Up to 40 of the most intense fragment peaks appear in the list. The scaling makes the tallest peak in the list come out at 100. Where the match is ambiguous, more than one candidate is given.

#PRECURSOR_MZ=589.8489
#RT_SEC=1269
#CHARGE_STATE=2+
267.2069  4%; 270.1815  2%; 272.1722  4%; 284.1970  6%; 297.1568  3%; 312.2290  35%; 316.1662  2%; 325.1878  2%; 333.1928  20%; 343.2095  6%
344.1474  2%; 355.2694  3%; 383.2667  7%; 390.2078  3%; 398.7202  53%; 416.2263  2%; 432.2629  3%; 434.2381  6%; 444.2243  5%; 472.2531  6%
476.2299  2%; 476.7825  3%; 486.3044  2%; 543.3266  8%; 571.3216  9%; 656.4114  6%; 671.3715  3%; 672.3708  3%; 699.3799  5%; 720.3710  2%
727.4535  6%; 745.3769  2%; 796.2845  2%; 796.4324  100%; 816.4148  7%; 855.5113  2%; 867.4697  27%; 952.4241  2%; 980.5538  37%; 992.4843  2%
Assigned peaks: y2 272.1722, VLA internal 284.1970, APQ internal 297.1568, b3 312.2290, PQV internal 325.1878, y3 343.2095, a4 355.2694, b4 383.2667, y7-NH3++ 390.2078, y7++ 398.7202, y8++ 434.2381, y4 472.2531, y5 571.3216, y6 699.3799, y7 796.4324, y8 867.4697, y9 980.5538
Leading candidate: VVLAPQVEAPR
Reliability: 99%
Also possible: none found
Modifications: none | Molecular formula: C53H91N15O15 | Share of listed intensity explained: 77% | Bond coverage: 8 of 10 | Organism: Myxococcus xanthus | Measured neutral mass: 1177.683 Da | Specificity: one end was not made by the enzyme | Stretches of unproven order: P10-R11

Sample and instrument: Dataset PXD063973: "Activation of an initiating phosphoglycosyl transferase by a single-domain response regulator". The sample originates from Myxococcus xanthus DK 1622. The sample: strain: DK1622 background; material: cells. Digest: trypsin. MS instrument: Orbitrap Exploris 480 | fragmentation: HCD.